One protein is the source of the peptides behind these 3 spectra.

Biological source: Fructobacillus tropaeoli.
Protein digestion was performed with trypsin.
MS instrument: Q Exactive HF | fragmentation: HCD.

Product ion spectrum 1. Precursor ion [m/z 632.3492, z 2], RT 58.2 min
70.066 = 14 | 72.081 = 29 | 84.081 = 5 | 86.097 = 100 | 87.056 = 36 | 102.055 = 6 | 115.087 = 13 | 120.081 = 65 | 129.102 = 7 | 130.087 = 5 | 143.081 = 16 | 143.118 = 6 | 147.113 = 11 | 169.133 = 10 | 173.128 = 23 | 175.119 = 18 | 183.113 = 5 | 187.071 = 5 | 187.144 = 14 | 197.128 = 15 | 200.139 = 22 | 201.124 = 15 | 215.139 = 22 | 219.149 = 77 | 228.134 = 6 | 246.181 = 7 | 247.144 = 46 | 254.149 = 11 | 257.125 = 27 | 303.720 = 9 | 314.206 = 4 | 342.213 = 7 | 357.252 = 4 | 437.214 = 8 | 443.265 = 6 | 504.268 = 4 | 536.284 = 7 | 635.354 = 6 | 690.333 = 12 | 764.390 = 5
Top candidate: FVITLGEEEVK
Certainty: fairly high
Assigned peaks: 86.097 is immonium L/I, 219.149 is a2, 120.081 is immonium F, 247.144 is b2, 72.081 is immonium V, 215.139 is IT internal, 197.128 is IT-H2O internal, 187.144 is IT-CO internal, 690.333 is y6, 147.113 is y1, 129.102 is y1-H2O, 246.181 is y2, 443.265 is b4-H2O, 102.055 is immonium E, 84.081 is immonium K-NH3, 187.071 is GE internal, 130.087 is y1-NH3, 314.206 is VIT internal, 504.268 is y4
Probable second peptide in the scan: AANIEEVVFDR (2+), giving 143.081 is b2, 175.119 is y1, 257.125 is b3, 437.214 is y3, 536.284 is y4, 635.354 is y5, 764.390 is y6

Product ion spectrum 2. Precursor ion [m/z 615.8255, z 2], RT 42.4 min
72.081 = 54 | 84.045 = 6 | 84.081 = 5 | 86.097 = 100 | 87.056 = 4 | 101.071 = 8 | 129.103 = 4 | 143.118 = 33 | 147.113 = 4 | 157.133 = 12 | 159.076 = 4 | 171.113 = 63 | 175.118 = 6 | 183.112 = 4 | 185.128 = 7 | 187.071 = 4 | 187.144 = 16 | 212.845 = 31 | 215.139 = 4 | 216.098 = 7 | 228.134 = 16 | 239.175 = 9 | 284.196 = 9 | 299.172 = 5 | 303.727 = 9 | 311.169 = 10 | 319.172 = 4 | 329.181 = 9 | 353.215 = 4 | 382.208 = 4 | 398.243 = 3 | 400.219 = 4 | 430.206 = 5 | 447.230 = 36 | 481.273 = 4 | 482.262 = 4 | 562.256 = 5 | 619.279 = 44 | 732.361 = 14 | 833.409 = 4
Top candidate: VALNTLGDQGSR
Certainty: high
Assigned peaks: 86.097 is immonium L/I, 171.113 is b2, 72.081 is immonium V, 619.279 is y6, 447.230 is y4, 143.118 is a2, 228.134 is LN internal, 187.144 is TL-CO internal, 732.361 is y7, 157.133 is AL-CO internal, 311.169 is LNT-H2O internal, 284.196 is b3, 329.181 is LNT internal, 101.071 is immonium Q, 216.098 is NT internal, 185.128 is AL internal, 84.045 is immonium Q-NH3, 175.118 is y1, 430.206 is y4-NH3, 299.172 is ALN internal, 562.256 is y5, 833.409 is y8, 481.273 is b5-H2O, 482.262 is b5-NH3, 215.139 is TL internal, 319.172 is y3, 87.056 is immonium N, 400.219 is ALNT internal, 398.243 is b4

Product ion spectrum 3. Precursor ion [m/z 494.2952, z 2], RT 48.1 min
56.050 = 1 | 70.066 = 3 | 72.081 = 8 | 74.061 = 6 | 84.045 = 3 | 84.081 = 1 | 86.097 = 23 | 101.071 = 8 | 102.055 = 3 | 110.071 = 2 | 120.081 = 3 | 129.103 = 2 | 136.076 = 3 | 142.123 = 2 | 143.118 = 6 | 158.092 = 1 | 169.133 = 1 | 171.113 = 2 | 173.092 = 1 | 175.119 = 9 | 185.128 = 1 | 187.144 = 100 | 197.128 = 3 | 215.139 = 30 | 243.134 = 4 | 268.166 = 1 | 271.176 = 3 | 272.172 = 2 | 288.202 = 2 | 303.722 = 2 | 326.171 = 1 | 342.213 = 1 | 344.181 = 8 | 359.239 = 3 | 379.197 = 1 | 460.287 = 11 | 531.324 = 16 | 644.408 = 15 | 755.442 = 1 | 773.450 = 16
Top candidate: TLELATALR
Certainty: high
Assigned peaks: 187.144 is a2, 215.139 is b2, 86.097 is immonium L/I, 531.324 is y5, 773.450 is y7, 644.408 is y6, 460.287 is y4, 175.119 is y1, 344.181 is b3, 74.061 is a1, 243.134 is LE internal, 359.239 is y3, 197.128 is b2-H2O, 102.055 is immonium E, 84.045 is immonium E-H2O, 271.176 is y2-NH3, 288.202 is y2, 326.171 is b3-H2O, 755.442 is y7-H2O, 342.213 is y3-NH3, 173.092 is AT internal, 185.128 is LA internal, 158.092 is y1-NH3

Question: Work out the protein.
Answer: Histidine--tRNA ligase (hisS, A0ABN9YIN2).

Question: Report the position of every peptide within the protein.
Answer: VALNTLGDQGSR (177-188), TLELATALR (360-368), FVITLGEEEVK (397-407).

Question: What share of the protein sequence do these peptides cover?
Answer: 7%, that is 32 of 445 residues.